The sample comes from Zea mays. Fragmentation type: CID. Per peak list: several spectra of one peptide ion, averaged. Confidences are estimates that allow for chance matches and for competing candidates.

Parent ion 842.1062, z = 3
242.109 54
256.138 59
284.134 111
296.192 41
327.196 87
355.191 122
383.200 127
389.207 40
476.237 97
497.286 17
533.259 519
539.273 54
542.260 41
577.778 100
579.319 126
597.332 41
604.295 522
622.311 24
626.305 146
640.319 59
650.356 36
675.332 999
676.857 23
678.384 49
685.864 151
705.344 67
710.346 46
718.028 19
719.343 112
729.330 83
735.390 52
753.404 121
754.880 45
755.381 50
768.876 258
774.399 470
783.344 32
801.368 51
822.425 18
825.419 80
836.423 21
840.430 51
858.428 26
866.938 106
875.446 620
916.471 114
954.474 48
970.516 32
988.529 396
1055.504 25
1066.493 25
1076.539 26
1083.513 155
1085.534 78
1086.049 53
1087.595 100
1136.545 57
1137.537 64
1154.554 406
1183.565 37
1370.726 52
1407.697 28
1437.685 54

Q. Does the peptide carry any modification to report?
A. No modifications to list.

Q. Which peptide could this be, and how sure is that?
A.
1) SGPLPSTLSNEAPWVLTVAAGSVDR | very high

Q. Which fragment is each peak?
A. 675.332 -> y7 | 875.446 -> y9 | 604.295 -> y6 | 533.259 -> y5 | 774.399 -> y8 | 1154.554 -> b12 | 988.529 -> y10 | 1083.513 -> b11 | 685.864 -> y13^2 | 383.200 -> int(PWV) | 355.191 -> b4 | 753.404 -> b8 | 284.134 -> int(PW) | 1087.595 -> y11 | 476.237 -> y4 | 327.196 -> a4 | 1085.534 -> y21^2 | 1137.537 -> b12-NH3 | 640.319 -> b7 | 256.138 -> int(PW-CO) | 1136.545 -> b12-H2O | 242.109 -> b3 | 539.273 -> b6 | 1437.685 -> b14 | 1086.049 -> y21^2 M+1 | 1370.726 -> y13 | 735.390 -> b8-H2O | 840.430 -> b9 | 954.474 -> b10 | 597.332 -> int(PWVLT) | 389.207 -> y3 | 970.516 -> y10-H2O | 1076.539 -> y21-H2O^2 | 858.428 -> y9-NH3 | 1066.493 -> b11-NH3 | 622.311 -> b7-H2O | 676.857 -> y13-H2O^2 | 836.423 -> precursor-NH3^3 | 822.425 -> b9-H2O

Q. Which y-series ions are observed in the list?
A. y3, y4, y5, y6, y7, y8, y9, y10, y11, y13 and y21.